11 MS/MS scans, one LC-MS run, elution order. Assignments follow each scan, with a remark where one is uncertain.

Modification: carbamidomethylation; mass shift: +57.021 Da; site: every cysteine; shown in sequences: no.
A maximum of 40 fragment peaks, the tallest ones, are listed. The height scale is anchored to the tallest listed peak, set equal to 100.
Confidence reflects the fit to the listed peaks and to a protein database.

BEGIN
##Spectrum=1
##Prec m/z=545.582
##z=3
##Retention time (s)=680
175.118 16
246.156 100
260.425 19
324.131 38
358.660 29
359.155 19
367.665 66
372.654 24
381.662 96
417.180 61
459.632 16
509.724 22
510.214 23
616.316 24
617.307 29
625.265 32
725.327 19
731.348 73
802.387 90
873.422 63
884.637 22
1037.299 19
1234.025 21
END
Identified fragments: 246.16 y2 | 381.66 b7²⁺ | 802.39 y8 | 731.35 y7 | 873.42 y9 | 417.18 b8²⁺ | 324.13 b3 | 625.27 b6 | 617.31 y6 | 372.65 b7-H2O²⁺ | 509.72 b10²⁺ | 175.12 y1
Sequences that fit:
1) ADHAETHAANANAN(deam)AR - probable, 90%
2) ADHAETHAAN(deam)ANANAR - outside chance, 5%
Too few site-determining ions to place the modification firmly.
Monoisotopic mass: 1633.7193 Da
Source protein: Glycine zipper domain-containing protein (RvY_13337-1, A0A1D1VW31)
Taxon: Ramazzottius varieornatus
Residues whose order the peaks leave open: A1-H3, A4-T6, A11-N14

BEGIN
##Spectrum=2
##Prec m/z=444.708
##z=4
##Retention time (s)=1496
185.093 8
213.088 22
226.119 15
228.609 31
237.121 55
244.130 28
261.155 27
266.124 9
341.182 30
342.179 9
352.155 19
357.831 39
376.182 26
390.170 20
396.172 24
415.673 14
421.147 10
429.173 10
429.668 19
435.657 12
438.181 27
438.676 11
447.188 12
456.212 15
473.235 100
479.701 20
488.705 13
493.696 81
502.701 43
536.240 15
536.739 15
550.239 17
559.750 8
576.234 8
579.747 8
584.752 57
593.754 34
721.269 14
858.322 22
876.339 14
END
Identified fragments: 473.24 y4 | 493.70 b8-H2O²⁺ | 237.12 y4²⁺ | 502.70 b8²⁺ | 593.75 b10-H2O²⁺ | 228.61 y4-NH3²⁺ | 341.18 internal PDK | 244.13 y2-NH3 | 261.16 y2 | 376.18 y3 | 858.32 b7-H2O | 213.09 internal PD | 429.67 b7-H2O²⁺ | 550.24 b9-H2O²⁺ | 456.21 y4-NH3 | 721.27 b6-H2O | 876.34 b7 | 438.68 b7²⁺ | 421.15 b4-H2O | 266.12 internal HQ | 185.09 internal PD-CO
Sequences that fit:
1) EGDHYHHQISVPDKN - probable, 90%
Monoisotopic mass: 1774.8023 Da
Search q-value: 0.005
Source protein: Secretory-abundant heat soluble protein 1 (SAHS1, J7MFT5)
Taxon: Ramazzottius varieornatus
Termini: one end was not made by the enzyme
Residues whose order the peaks leave open: E1-H7, I9-V11, K14-N15

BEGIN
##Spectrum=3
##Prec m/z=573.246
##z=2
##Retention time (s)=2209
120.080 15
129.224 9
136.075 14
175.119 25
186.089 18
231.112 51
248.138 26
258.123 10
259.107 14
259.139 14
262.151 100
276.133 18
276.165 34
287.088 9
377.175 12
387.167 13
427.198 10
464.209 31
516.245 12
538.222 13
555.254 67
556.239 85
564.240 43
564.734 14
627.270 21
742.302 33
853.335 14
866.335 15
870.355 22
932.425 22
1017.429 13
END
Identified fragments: 262.15 y2 | 564.24 prec-H2O²⁺ | 742.30 y6 | 464.21 y4 | 248.14 a2 | 175.12 y1 | 870.36 y7 | 627.27 y5 | 276.13 b2 | 866.34 b7-H2O | 120.08 F immonium | 259.11 b2-NH3 | 136.08 Y immonium | 853.34 y7-NH3 | 564.73 prec-NH3²⁺ | 387.17 b3-NH3 | 1017.43 y8 | 377.18 y3 | 258.12 b2-H2O
Sequences that fit:
1) QFQDYSN(deam)SR - secure, 99%
Monoisotopic mass: 1144.4785 Da
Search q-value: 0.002
Residues whose order the peaks leave open: none

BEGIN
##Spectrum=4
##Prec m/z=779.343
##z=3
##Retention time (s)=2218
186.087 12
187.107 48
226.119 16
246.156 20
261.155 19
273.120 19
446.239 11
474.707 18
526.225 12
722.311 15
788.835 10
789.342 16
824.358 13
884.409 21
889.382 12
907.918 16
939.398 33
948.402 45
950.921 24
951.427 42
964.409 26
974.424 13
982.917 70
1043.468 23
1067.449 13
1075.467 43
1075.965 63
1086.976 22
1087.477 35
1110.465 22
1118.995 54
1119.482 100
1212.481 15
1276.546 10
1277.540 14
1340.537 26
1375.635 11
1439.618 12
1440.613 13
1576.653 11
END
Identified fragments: 982.92 y17²⁺ | 1075.97 y19²⁺ isotope | 1119.00 y20²⁺ | 187.11 b2 | 948.40 y8 | 1075.47 y19²⁺ | 951.43 y17-CH4SO²⁺ isotope | 1087.48 y20-CH4SO²⁺ isotope | 939.40 y16²⁺ | 1340.54 y11 | 950.92 y17-CH4SO²⁺ | 1110.47 y20-NH3²⁺ | 1086.98 y20-CH4SO²⁺ | 884.41 y8-CH4SO | 246.16 y2 | 273.12 internal SGQ | 474.71 y8²⁺ | 226.12 b3-H2O | 789.34 y13²⁺ isotope | 722.31 y6 | 1212.48 y10 | 1277.54 y11-CH4SO isotope | 974.42 y17-NH3²⁺ | 824.36 y14²⁺ | 1440.61 y12 isotope | 1439.62 y12 | 186.09 internal GQ | 1576.65 y13 | 446.24 y4 | 788.84 y13²⁺ | 1276.55 y11-CH4SO
Sequences that fit:
1) VSGQSTEAHVQM(diox)TPEM(ox)EAEAR - probable, 85%
Monoisotopic mass: 2335.0056 Da
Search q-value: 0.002
Source protein: CAHS8 (RvY_03957-1, A0A1D1UQN2)
Taxon: Ramazzottius varieornatus
Residues whose order the peaks leave open: G3-Q4, T6-E7, M12-T13, P14-E15, M16-E17, A18-E19, A20-R21

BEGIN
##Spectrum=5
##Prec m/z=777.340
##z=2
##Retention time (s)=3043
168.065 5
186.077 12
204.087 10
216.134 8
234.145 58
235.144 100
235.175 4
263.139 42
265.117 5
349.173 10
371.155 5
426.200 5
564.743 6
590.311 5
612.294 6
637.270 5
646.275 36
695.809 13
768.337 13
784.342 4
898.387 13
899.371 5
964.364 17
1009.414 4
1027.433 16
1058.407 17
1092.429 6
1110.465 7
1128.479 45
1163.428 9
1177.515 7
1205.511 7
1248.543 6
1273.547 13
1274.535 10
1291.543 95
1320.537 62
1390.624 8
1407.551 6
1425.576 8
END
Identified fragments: 235.14 a2 | 1291.54 y11 | 1320.54 b11 | 234.15 y2 | 1128.48 y10 | 263.14 b2 | 646.28 y11²⁺ | 964.36 b8 | 1027.43 y9 | 695.81 y12²⁺ | 768.34 prec-H2O²⁺ | 898.39 y8 | 349.17 y3 | 1390.62 y12 | 216.13 y2-H2O | 1110.47 y10-H2O | 1205.51 b10 | 1177.52 a10 | 1092.43 b9 | 564.74 y10²⁺ | 637.27 y11-H2O²⁺ | 426.20 b3 | 265.12 internal YT | 590.31 y5 | 784.34 y7 | 1009.41 y9-H2O
Sequences that fit:
1) YVYTENGDQLDSK and a sodium ion in place of a proton (+21.982 Da), position not fixed by the fragments - probable, 90%
Source protein: SAHS6 (RvY_02421-1, A0A1D1UJP0)
Taxon: Ramazzottius varieornatus

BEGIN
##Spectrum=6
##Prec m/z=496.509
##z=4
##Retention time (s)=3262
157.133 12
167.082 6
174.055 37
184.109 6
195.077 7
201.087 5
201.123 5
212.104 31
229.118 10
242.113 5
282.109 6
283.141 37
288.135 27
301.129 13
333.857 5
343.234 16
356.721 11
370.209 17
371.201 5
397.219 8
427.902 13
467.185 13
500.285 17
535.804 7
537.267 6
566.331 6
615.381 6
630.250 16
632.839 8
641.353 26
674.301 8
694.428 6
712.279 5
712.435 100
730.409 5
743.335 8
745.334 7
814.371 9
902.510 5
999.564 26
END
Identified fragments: 712.44 y7 | 283.14 internal PNA | 212.10 internal PN | 288.14 internal PW(kyn) | 999.56 y9 | 641.35 y12²⁺ | 500.29 y9²⁺ | 370.21 internal PGSK | 343.23 y3 | 427.90 y12³⁺ | 356.72 y7²⁺ | 229.12 internal ID | 632.84 y12-NH3²⁺ | 535.80 y10²⁺ | 615.38 y6 | 566.33 internal PGSKPV | 694.43 y7-H2O | 184.11 internal PN-CO | 333.86 y9³⁺ | 242.11 internal PGS | 902.51 y8 | 201.12 internal ID-CO
Sequences that fit:
1) AAIDTTEPNAPW(kyn)PGSKPVK - uncertain, 40%

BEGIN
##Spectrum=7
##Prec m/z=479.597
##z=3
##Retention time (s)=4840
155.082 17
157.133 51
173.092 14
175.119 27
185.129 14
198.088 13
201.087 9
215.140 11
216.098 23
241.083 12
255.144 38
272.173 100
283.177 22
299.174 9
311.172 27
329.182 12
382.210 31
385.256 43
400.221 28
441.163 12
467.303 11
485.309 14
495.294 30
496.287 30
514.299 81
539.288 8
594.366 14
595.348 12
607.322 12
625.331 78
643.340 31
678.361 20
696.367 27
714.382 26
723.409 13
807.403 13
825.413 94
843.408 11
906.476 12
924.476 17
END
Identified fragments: 272.17 y2 | 825.41 y7 | 514.30 y4 | 625.33 y5 | 157.13 a2 | 385.26 y3 | 255.14 y2-NH3 | 382.21 b4-H2O | 496.29 y4-H2O | 495.29 b5-H2O | 400.22 b4 | 175.12 y1 | 696.37 y6 | 311.17 internal LNT-H2O | 216.10 internal NT | 678.36 y6-H2O | 924.48 y8 | 594.37 b6-H2O | 173.09 internal EA-CO | 185.13 b2 | 198.09 internal NT-H2O | 807.40 y7-H2O | 723.41 b7-H2O | 906.48 y8-H2O | 329.18 internal LNT | 607.32 y5-H2O | 441.16 internal EAE(-h2o)E | 241.08 internal E(-h2o)E | 595.35 b6-NH3 | 215.14 internal TL | 299.17 b3 | 201.09 internal EA
Sequences that fit:
1) ALNTLVEAE(-h2o)EIPR - uncertain, 60%
2) ALNTLVE(-h2o)AEEIPR - outside chance, 25%
Too few site-determining ions to place the modification firmly.
Source protein: Vitellogenin domain-containing protein (RvY_01091-1, A0A1D1UL60)
Taxon: Ramazzottius varieornatus

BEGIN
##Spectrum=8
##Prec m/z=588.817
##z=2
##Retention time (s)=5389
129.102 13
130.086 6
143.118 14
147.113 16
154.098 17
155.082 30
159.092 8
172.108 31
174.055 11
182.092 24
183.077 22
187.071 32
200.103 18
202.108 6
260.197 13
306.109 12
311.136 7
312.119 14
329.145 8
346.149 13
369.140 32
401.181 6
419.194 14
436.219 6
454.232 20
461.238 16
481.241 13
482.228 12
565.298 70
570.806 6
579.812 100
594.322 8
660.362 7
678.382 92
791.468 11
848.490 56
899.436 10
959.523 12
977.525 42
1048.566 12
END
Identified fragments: 579.81 prec-H2O²⁺ | 678.38 y5 | 565.30 y4 | 848.49 y7 | 977.53 y8 | 187.07 internal EG | 369.14 b4-NH3 | 172.11 a2 | 182.09 b2-H2O | 183.08 b2-NH3 | 200.10 b2 | 461.24 y3-NH3 | 147.11 y1 | 312.12 b3-NH3 | 419.19 internal ISW(diox) | 481.24 b5-H2O | 129.10 y1-H2O | 260.20 y2 | 306.11 internal SW(diox) | 482.23 b5-NH3 | 1048.57 y9 | 959.52 y8-H2O | 791.47 y6 | 899.44 b8-H2O | 594.32 b6-H2O | 329.15 b3 | 159.09 W immonium | 311.14 b3-H2O | 130.09 y1-NH3 | 401.18 internal ISW(diox)-H2O
Sequences that fit:
1) QAEGIISW(diox)LK - probable, 90%
Monoisotopic mass: 1175.6186 Da
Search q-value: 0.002
Source protein: Protein disulfide-isomerase (RvY_09797-1, A0A1D1VIF5)
Taxon: Ramazzottius varieornatus
Residues whose order the peaks leave open: S7-W8

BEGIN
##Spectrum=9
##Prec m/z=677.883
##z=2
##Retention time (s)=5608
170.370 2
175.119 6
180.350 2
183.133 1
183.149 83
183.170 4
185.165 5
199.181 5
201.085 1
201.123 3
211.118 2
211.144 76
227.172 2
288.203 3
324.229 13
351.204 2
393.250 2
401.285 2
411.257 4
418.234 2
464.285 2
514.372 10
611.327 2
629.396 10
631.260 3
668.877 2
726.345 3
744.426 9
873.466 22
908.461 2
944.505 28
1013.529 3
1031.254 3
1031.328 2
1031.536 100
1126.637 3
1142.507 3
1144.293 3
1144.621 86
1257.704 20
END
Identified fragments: 1031.54 y9 | 1144.62 y10 | 183.15 a2 | 211.14 b2 | 944.51 y8 | 873.47 y7 | 1257.70 y11 | 324.23 b3 | 514.37 y4 | 629.40 y5 | 744.43 y6 | 175.12 y1 | 411.26 b4 | 1013.53 y9-H2O | 201.12 internal LS | 288.20 y2 | 401.29 y3 | 393.25 b4-H2O | 668.88 prec-H2O²⁺ | 464.29 b5-H2O | 201.09 internal AE
Sequences that fit:
1) PLLSAEDDIILR - secure, 99%
Monoisotopic mass: 1353.7504 Da
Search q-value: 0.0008
Source protein: Enoyl reductase (ER) domain-containing protein (RvY_04787-1, A0A1D1UST0)
Taxon: Ramazzottius varieornatus
Residues whose order the peaks leave open: none

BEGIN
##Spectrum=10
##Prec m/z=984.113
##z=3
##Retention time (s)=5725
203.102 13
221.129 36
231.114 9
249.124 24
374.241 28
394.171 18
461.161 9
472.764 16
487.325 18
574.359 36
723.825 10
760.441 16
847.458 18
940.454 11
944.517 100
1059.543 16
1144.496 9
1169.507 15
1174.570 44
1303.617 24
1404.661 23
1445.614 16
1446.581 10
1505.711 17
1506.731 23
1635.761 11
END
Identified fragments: 944.52 y8 | 1174.57 y10 | 221.13 a2 | 574.36 y5 | 374.24 y3 | 1303.62 y11 | 249.12 b2 | 1404.66 y12 | 847.46 y7 | 487.33 y4 | 394.17 b3-H2O | 1505.71 y13 | 1059.54 y9 | 1445.61 b12 | 472.76 y8²⁺ | 760.44 y6 | 1169.51 b10 | 203.10 internal TT | 940.45 b8 | 231.11 b2-H2O
Sequences that fit:
1) FTYEN(deam)GKVDNFETTEDDPSWSINIK - favoured, 75%
2) FTYENGKVDN(deam)FETTEDDPSWSINIK - outside chance, 10%
Too few site-determining ions to place the modification firmly.
Source protein: Vitellogenin (RvY_01073-1, A0A1D1UL42)
Taxon: Ramazzottius varieornatus

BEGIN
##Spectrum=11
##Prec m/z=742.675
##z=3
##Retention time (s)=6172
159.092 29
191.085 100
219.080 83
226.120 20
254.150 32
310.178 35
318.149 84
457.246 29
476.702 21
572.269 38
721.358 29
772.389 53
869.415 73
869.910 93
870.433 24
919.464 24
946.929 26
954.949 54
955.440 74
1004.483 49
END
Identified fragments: 191.09 a2 | 869.91 y14²⁺ isotope | 318.15 b3 | 219.08 b2 | 869.42 y14²⁺ | 954.95 y16²⁺ | 772.39 y6 | 1004.48 y17²⁺ | 572.27 y4 | 310.18 y2 | 254.15 b3-CH4SO | 457.25 y3 | 919.46 y7 | 226.12 internal PQ
Sequences that fit:
1) M(ox)AVGNPQESLNQFSIDFYK, carrying a sodium ion in place of a proton (+21.982 Da) at an undetermined site - uncertain, 40%

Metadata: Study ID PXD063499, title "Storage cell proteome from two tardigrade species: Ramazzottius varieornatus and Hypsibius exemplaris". The study covers Ramazzottius varieornatus and Hypsibius exemplaris. Two tardigrade species with different desiccation tolerance were compared by proteomics of their isolated storage cells, aiming to identify protein differences that could explain the tolerance disparity. Storage cells were isolated from starved adult animals of each species. Storage cells from 100 starved adults per replicate isolated in HBSS, filtered (35 µm), processed with iST kit (lysis, trypsin digestion); nanoLC C18 120 min gradient, Orbitrap Exploris 480 with FAIMS (CV -45/-60), DDA HCD. The sample: material: storage cells; treatment: starved 48 h. Proteolytic enzyme: trypsin. Setup: Orbitrap Exploris 480, HCD.